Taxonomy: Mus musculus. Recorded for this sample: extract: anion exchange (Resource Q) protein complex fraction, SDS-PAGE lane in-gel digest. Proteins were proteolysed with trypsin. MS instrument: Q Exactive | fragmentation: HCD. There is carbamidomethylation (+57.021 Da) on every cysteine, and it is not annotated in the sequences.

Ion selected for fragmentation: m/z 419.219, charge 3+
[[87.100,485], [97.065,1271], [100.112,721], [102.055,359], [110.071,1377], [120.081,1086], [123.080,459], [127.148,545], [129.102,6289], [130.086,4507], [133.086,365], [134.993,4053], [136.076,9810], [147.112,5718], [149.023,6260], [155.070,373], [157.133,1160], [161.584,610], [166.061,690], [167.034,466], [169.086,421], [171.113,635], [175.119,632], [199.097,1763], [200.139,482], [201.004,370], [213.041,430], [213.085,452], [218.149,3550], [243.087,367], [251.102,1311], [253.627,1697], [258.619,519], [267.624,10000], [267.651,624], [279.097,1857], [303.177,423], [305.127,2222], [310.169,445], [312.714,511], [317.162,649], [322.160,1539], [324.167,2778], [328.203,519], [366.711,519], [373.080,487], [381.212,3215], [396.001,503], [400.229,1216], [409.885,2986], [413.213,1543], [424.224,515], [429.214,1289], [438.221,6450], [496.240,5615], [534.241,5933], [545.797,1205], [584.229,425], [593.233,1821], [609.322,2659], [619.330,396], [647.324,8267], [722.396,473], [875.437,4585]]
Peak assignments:
* 147.11 = y1
* 218.15 = y2
* 381.21 = y3
* 496.24 = y4
* 609.32 = y5
* 545.80 = y9^2
* 166.06 = b1
* 322.16 = b2
* 161.58 = b2^2
* 534.24 = b4
* 267.62 = b4^2
* 647.32 = b5
* 324.17 = b5^2
* 875.44 = b7
* 438.22 = b7^2
* 129.10 = y1-18
* 130.09 = y1-17
* 200.14 = y2-18
* 258.62 = b4-18^2
* 429.21 = b7-18^2
* 619.33 = a5
* 413.21 = parent-18^3
* 213.09 = internal PD
* 251.10 = internal DY-28
* 279.10 = internal DY
* 110.07 = immonium H
* 136.08 = immonium Y
Sequences that fit:
- [+27.9949]-HRPDLIDYAK (0.90)
PTMs: formylation on the N-terminus | Intensity explained: 71% | Bonds covered: 8 of 9 | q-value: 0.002 | Organism: Mus musculus